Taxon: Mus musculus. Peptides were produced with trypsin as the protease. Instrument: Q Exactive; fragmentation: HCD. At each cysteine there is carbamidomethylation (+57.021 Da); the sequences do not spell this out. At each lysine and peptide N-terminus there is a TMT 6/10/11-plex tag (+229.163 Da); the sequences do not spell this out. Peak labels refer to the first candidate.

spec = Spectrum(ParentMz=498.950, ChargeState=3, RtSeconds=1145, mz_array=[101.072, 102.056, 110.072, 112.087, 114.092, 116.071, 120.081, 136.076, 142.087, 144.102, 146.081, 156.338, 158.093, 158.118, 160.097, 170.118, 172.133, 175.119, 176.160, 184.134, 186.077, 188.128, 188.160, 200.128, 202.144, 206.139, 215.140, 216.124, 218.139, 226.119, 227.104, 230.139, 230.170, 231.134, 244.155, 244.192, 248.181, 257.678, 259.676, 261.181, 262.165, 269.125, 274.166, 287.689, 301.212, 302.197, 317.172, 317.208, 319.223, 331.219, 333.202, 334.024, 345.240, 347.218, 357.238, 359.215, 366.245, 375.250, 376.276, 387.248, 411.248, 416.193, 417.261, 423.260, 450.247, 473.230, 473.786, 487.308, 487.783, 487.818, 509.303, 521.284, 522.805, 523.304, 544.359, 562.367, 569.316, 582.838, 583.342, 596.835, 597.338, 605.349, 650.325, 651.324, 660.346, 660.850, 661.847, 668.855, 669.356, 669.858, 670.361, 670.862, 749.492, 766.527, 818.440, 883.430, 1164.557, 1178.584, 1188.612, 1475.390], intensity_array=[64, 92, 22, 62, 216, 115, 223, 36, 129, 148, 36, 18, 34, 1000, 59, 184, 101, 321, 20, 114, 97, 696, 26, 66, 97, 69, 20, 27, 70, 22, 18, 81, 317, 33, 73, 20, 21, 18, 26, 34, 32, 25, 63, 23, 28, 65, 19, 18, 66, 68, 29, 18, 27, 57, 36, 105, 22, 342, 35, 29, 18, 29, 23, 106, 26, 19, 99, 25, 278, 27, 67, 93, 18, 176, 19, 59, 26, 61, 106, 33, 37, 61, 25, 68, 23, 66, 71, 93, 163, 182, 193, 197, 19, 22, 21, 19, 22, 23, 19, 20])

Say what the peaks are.
101.072 is imm(Q), 102.056 is imm(E), 112.087 is imm(R-NH3), 120.081 is imm(F), 158.093 is y1-NH3, 175.119 is y1, 230.170 is tag ion, 331.219 is a1, 359.215 is b1, 423.260 is b3++, 450.247 is y3, 487.783 is b4++, 521.284 is y4, 523.304 is b5++, 596.835 is b6++, 597.338 is b6++ isotope, 650.325 is y5

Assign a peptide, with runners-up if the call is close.
EKEEAFQR
Probability: 98%
Also possible: n/a

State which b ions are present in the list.
b1, b3, b4, b5 and b6.

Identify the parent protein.
Formin-like protein 3 (Fmnl3, Q6ZPF4), residues 460 to 467.

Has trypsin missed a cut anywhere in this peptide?
1, C-terminal to K2.